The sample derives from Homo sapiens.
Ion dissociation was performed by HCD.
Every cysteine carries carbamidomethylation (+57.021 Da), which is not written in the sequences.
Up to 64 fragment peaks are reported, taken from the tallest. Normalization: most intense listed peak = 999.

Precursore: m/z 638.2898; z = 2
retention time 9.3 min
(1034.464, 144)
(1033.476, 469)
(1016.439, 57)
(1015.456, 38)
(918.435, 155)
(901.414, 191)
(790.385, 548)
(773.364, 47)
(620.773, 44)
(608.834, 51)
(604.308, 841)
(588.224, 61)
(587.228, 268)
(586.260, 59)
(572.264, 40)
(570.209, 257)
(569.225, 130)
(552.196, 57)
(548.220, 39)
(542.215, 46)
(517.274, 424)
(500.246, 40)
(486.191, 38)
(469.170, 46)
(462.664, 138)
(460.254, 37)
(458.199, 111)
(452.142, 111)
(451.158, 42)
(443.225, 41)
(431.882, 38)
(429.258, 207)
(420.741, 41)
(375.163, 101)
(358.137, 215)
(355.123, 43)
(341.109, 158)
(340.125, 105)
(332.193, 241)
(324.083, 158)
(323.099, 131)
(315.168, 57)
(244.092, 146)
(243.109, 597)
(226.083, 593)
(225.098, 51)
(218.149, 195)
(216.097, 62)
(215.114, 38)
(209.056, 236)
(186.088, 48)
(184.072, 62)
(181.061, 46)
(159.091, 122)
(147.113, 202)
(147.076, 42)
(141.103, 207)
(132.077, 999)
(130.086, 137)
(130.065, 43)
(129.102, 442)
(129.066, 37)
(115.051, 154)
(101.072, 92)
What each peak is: 147.113 (y1 +K), 218.149 (y2 +A), 332.193 (y3 +N), 460.254 (y4 +Q), 517.274 (y5 +G), 604.308 (y6 +S), 790.385 (y7 +W), 918.435 (y8 +Q), 1033.476 (y9 +D), 243.109 (b2 +NQ), 358.137 (b3 +D), 486.191 (b4 +Q), 129.102 (y1-H2O), 130.086 (y1-NH3), 315.168 (y3-NH3), 443.225 (y4-NH3), 500.246 (y5-NH3), 773.364 (y7-NH3), 901.414 (y8-NH3), 1015.456 (y9-H2O), 1016.439 (y9-NH3), 572.264 (y10-H2O++), 225.098 (b2-H2O), 226.083 (b2-NH3), 340.125 (b3-H2O), 341.109 (b3-NH3), 469.170 (b4-NH3), 215.114 (a2), 458.199 (a4), 186.088 (internal-GQ), 216.097 (internal-QD-CO), 244.092 (internal-QD), 101.072 (Imm-Q), 159.091 (Imm-W)
Peptide: NQDQWSGQNAK
Confidence: 99%
Calculated monoisotopic mass: 1274.5640 Da
Explained intensity: 62%
Cleavages seen: 9 of 10
Neutral mass: 1274.565 Da
Order not shown by the fragments: N1-Q2